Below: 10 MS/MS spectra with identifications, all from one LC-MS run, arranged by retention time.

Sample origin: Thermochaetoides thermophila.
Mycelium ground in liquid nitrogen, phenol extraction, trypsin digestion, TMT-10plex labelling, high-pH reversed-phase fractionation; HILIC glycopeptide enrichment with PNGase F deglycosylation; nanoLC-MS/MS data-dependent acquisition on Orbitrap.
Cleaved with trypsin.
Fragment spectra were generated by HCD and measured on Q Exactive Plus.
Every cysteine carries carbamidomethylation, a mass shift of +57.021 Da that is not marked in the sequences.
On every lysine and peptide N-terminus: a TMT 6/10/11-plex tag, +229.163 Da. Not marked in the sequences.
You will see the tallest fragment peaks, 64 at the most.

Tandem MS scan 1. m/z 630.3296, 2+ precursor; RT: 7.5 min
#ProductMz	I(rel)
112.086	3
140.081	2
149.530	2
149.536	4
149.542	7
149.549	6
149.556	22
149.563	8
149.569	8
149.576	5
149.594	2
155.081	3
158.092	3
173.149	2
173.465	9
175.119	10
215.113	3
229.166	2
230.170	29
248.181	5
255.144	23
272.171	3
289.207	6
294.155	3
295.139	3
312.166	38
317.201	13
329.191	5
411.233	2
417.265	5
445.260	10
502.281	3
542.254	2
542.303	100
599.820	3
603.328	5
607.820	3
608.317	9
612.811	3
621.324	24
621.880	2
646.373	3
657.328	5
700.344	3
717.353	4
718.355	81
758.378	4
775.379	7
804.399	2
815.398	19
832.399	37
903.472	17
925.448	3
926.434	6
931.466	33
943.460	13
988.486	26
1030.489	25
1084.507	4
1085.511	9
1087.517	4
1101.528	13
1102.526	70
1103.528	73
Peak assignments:
175.12 y1
272.17 y2
329.19 y3
542.30 y6
657.33 y7
758.38 y8
815.40 y9
943.46 y10
317.20 b1
445.26 b2
502.28 b3
603.33 b4
718.36 b5
775.38 b6
832.40 b7
931.47 b8
988.49 b9
158.09 y1-17
255.14 y2-17
312.17 y3-17
411.23 y4-17
925.45 y10-18
926.43 y10-17
700.34 b5-18
289.21 a1
417.27 a2
804.40 a7
903.47 a8
621.32 precursor-18^2
155.08 GP internal
112.09 immonium R-17
230.17 intact tag
Possible identities:
1. SQGTDGGVGPR [0.99]
Elemental formula: C48[13C]4H87N16[15N]O19; Precursor mass error: -1.8 ppm; From protein: Cyclin dependent-like protein (CTHT_0002560, G0RZD3)

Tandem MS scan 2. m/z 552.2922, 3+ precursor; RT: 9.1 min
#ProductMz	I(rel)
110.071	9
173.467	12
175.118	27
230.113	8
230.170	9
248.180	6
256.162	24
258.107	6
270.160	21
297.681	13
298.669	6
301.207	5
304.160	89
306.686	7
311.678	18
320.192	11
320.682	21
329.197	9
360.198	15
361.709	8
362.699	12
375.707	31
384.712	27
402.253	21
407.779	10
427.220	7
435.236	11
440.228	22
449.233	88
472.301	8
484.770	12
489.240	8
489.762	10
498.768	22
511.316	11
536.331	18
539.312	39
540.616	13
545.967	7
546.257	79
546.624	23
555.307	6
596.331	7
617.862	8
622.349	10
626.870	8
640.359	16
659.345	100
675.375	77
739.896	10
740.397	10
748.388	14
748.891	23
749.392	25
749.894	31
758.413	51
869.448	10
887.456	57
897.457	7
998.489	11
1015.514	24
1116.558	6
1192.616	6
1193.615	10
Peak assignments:
175.12 y1
360.20 y3
489.24 y4
546.26 y5
659.35 y6
758.41 y7
887.46 y8
1015.51 y9
1116.56 y10
301.21 b1
402.25 b2
539.31 b3
270.16 b3^2
640.36 b4
320.68 b4^2
384.71 b5^2
897.46 b6
449.23 b6^2
498.77 b7^2
555.31 b8^2
740.40 y7-18
869.45 y8-18
998.49 y9-17
622.35 b4-18
311.68 b4-18^2
375.71 b5-18^2
440.23 b6-18^2
489.76 b7-18^2
511.32 a3
230.11 TQ internal
258.11 QE internal
110.07 immonium H
230.17 intact tag
Possible identities:
1. ATHTQEVLGEQGR [0.99]
Elemental formula: C66[13C]4H116N21[15N]O24; Precursor mass error: -5.4 ppm; From protein: 40S ribosomal protein S3 (CTHT_0026360, G0S6I7)

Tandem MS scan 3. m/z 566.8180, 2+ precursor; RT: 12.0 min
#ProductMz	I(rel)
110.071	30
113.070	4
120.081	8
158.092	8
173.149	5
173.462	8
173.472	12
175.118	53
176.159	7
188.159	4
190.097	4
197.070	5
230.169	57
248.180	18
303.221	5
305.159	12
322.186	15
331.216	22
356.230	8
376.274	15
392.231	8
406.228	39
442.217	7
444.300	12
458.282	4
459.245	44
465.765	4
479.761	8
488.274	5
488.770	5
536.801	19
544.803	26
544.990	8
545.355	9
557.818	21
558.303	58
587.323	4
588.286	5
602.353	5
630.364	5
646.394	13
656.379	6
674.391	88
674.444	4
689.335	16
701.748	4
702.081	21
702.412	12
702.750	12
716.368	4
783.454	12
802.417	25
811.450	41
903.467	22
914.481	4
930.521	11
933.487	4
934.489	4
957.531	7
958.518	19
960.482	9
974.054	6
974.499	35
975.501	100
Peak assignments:
175.12 y1
322.19 y2
459.25 y3
588.29 y4
689.34 y5
802.42 y6
331.22 b1
444.30 b2
674.39 b4
811.45 b5
406.23 b5^2
958.52 b6
479.76 b6^2
158.09 y1-17
305.16 y2-17
442.22 y3-17
656.38 b4-18
303.22 a1
646.39 a4
783.45 a5
930.52 a6
558.30 precursor-17^2
110.07 immonium H
120.08 immonium F
230.17 intact tag
Possible identities:
1. TITEHFR [0.99]
Elemental formula: C48[13C]4H82N13[15N]O14; Precursor mass error: -2.2 ppm; From protein: Anthranilate phosphoribosyltransferase-like protein (CTHT_0034800, G0S6G1)

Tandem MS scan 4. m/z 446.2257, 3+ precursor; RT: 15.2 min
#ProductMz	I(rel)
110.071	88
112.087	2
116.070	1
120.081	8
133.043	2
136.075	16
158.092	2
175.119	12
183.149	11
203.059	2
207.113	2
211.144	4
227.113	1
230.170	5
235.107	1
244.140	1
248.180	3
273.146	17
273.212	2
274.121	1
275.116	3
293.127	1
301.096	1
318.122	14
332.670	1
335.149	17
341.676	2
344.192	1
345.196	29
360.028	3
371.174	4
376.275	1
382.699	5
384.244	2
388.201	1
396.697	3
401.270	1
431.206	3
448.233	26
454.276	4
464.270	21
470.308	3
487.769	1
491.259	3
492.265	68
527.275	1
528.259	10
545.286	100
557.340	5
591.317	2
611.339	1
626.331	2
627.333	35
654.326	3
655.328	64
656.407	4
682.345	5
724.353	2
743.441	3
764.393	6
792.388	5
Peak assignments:
175.12 y1
335.15 y2
448.23 y3
545.29 y4
273.15 y4^2
682.35 y5
341.68 y5^2
345.20 b1
492.27 b2
655.33 b3
792.39 b4
396.70 b4^2
158.09 y1-17
318.12 y2-17
431.21 y3-17
527.28 y4-18
528.26 y4-17
464.27 a2
627.33 a3
764.39 a4
183.15 PI-28 internal
211.14 PI internal
274.12 IC internal
371.17 PIC internal
110.07 immonium H
112.09 immonium R-17
120.08 immonium F
133.04 immonium C(cam)
136.08 immonium Y
230.17 intact tag
Possible identities:
1. DFYHPICR [0.99]
Elemental formula: C58[13C]4H90N15[15N]O15S; Precursor mass error: -3.3 ppm; From protein: Peptidase M1 leukotriene A4 hydrolase/aminopeptidase C-terminal domain-containing protein (CTHT_0062520, G0SE57)

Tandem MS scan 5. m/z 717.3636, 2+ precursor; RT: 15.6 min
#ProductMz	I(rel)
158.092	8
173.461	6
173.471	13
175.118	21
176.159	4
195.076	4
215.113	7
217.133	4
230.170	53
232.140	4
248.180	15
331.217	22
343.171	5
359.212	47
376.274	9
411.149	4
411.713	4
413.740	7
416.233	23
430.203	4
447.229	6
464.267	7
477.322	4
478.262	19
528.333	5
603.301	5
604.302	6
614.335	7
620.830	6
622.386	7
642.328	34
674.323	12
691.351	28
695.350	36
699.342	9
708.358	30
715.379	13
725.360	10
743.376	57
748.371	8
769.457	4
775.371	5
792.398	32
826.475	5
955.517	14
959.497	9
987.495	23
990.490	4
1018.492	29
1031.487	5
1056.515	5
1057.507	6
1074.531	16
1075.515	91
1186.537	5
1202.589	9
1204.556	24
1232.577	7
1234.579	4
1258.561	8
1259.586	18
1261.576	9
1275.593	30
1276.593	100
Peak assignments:
175.12 y1
232.14 y2
447.23 y4
691.35 y6
792.40 y7
1018.49 y9
1075.52 y10
359.21 b1
416.23 b2
642.33 b4
743.38 b5
987.50 b7
1074.53 b8
1202.59 b9
158.09 y1-17
215.11 y2-17
343.17 y3-17
430.20 y4-17
674.32 y6-17
775.37 y7-17
1057.51 y10-18
725.36 b5-18
1056.52 b8-18
331.22 a1
614.34 a4
715.38 a5
959.50 a7
708.36 precursor-18^2
230.17 intact tag
Possible identities:
1. EGPETPFSQGR [0.99]
Elemental formula: C59[13C]4H97N16[15N]O21; Precursor mass error: -1.6 ppm; From protein: Aconitate hydratase, mitochondrial (CTHT_0062780, G0SE79)

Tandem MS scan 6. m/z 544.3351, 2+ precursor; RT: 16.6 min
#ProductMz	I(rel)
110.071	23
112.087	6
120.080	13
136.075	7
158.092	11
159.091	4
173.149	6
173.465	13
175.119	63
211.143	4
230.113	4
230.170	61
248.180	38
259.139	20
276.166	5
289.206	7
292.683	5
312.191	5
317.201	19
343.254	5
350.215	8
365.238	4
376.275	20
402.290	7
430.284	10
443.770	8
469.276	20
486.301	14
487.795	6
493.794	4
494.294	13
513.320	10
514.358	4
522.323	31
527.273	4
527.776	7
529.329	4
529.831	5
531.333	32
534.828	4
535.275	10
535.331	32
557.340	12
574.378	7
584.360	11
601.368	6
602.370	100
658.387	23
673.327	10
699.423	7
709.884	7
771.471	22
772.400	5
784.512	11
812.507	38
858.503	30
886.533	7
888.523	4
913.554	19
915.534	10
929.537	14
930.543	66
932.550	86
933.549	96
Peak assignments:
175.12 y1
276.17 y2
486.30 y4
557.34 y5
658.39 y6
771.47 y7
317.20 b1
430.28 b2
531.33 b3
602.37 b4
699.42 b5
812.51 b6
913.55 b7
158.09 y1-17
259.14 y2-17
469.28 y4-17
513.32 b3-18
584.36 b4-18
289.21 a1
402.29 a2
574.38 a4
784.51 a6
535.33 precursor-18^2
211.14 PL internal
312.19 PLT internal
112.09 immonium R-17
230.17 intact tag
Possible identities:
1. SLTAPLTR [0.99]
Elemental formula: C45[13C]4H87N12[15N]O14; Precursor mass error: -4.0 ppm; From protein: Putative rho1 guanine nucleotide exchange factor (CTHT_0013450, G0S1F9)

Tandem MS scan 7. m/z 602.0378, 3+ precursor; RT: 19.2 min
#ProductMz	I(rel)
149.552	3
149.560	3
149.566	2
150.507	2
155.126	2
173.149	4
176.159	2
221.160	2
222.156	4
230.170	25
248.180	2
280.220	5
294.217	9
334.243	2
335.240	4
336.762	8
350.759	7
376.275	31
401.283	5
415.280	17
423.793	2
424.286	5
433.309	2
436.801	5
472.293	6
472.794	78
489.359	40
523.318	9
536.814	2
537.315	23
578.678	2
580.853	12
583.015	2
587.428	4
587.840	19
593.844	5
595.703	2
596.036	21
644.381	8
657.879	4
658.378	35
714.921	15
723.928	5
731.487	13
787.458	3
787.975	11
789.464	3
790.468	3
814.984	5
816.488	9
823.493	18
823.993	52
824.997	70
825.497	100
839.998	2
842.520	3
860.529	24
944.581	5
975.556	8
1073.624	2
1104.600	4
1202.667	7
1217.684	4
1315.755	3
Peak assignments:
376.28 y1
489.36 y2
731.49 y4
860.53 y5
975.56 y6
1104.60 y7
1217.68 y8
587.43 b1
294.22 b1^2
350.76 b2^2
415.28 b3^2
944.58 b4
472.79 b4^2
1073.62 b5
537.32 b5^2
1202.67 b6
1315.76 b7
658.38 b7^2
714.92 b8^2
842.52 y5-18
596.04 precursor-18^3
230.17 intact tag
Possible identities:
1. KIEDEEILK [0.99]
Elemental formula: C73[13C]12H145N14[15N]3O24; Precursor mass error: -2.6 ppm; From protein: Putative curved DNA-binding protein (CTHT_0023380, G0S4S7)

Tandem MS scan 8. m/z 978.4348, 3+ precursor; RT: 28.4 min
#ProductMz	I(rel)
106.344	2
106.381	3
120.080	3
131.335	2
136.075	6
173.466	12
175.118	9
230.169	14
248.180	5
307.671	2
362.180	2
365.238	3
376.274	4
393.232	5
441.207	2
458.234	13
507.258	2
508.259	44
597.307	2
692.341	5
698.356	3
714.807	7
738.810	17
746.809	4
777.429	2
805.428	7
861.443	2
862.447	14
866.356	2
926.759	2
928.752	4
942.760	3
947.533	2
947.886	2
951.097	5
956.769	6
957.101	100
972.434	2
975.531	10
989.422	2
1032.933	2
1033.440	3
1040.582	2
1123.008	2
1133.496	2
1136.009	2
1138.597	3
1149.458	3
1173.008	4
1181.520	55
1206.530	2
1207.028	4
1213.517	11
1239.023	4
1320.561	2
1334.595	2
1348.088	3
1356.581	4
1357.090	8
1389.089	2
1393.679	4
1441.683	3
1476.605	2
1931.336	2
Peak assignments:
175.12 y1
458.23 y4
307.67 y5^2
1476.61 y11
738.81 y11^2
1213.52 y20^2
393.23 b1
508.26 b2
692.34 b4
805.43 b5
862.45 b6
975.53 b7
1138.60 b8
441.21 y4-17
597.31 y5-17
698.36 y6-17
989.42 y8-17
1149.46 y9-17
1181.52 y20-64^2
1393.68 b11-64
365.24 a1
777.43 a5
947.53 a7
957.10 precursor-64^3
972.43 precursor-18^3
120.08 immonium F
136.08 immonium Y
230.17 intact tag
Possible identities:
1. YDPSIGIYGM(ox)DFYCCMTRPGER [0.99]
Elemental formula: C124[13C]4H190N31[15N]O39S4; Precursor mass error: -1.0 ppm; From protein: Large ribosomal subunit protein uL5 (HT_0072970, G0SHQ2)

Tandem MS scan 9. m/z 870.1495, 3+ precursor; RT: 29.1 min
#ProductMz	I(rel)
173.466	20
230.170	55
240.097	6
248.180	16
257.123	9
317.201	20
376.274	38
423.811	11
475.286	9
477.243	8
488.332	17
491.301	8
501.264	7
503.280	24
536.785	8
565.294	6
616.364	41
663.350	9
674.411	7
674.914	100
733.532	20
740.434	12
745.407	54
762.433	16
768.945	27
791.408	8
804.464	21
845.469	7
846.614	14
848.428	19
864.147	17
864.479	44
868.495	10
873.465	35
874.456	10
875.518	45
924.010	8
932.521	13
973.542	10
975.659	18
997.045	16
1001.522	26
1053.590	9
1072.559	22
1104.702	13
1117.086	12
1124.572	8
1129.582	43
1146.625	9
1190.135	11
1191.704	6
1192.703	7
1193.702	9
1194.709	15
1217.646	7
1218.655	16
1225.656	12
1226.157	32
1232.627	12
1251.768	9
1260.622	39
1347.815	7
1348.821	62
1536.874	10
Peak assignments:
376.27 y1
733.53 y2
846.61 y3
423.81 y3^2
975.66 y4
488.33 y4^2
1104.70 y5
1251.77 y6
1348.82 y7
674.91 y7^2
740.43 y8^2
1536.87 y9
768.95 y9^2
804.46 y10^2
868.50 y11^2
932.52 y12^2
997.05 y13^2
1053.59 y14^2
1146.63 y15^2
317.20 b1
503.28 b2
616.36 b3
745.41 b4
873.47 b5
1001.52 b6
1072.56 b7
1129.58 b8
1260.62 b9
1117.09 b15^2
924.01 y12-17^2
475.29 a2
845.47 a5
1232.63 a9
864.15 precursor-18^3
864.48 precursor-17^3
257.12 QQ internal
230.17 intact tag
Possible identities:
1. SWLEQQAGMPFEEIKK [0.99]
Elemental formula: C111[13C]12H193N24[15N]3O32S; Precursor mass error: -2.8 ppm; From protein: Nitronate monooxygenase domain-containing protein (CTHT_0074680, G0SI66)

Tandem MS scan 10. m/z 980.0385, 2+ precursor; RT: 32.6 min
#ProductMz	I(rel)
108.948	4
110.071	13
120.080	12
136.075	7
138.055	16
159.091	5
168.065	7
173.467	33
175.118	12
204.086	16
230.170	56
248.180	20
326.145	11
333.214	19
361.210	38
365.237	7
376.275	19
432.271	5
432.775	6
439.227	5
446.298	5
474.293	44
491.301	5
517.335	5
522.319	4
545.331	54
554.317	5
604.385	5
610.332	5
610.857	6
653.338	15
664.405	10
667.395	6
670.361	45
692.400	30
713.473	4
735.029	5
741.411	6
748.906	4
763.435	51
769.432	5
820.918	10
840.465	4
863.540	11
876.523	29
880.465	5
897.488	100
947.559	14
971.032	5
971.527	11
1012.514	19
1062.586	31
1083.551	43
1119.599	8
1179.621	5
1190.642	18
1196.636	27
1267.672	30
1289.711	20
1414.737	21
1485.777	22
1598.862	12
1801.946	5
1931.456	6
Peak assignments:
175.12 y1
670.36 y6
769.43 y7
840.47 y8
897.49 y9
1012.51 y10
1083.55 y11
1196.64 y12
1267.67 y13
1414.74 y14
1485.78 y15
1598.86 y16
361.21 b1
474.29 b2
545.33 b3
692.40 b4
763.44 b5
876.52 b6
947.56 b7
1062.59 b8
1119.60 b9
1190.64 b10
1289.71 b11
653.34 y6-17
880.47 y9-17
333.21 a1
446.30 a2
517.34 a3
664.41 a4
971.03 precursor-18^2
971.53 precursor-17^2
326.15 PNN internal
439.23 PNNI internal
120.08 immonium F
230.17 intact tag
Possible identities:
1. MLAFAIADGAVPNNIGR [0.99]
Elemental formula: C84[13C]4H144N23[15N]O24S; Precursor mass error: +0.7 ppm; From protein: Alanine--tRNA ligase (ALA1, G0SF58)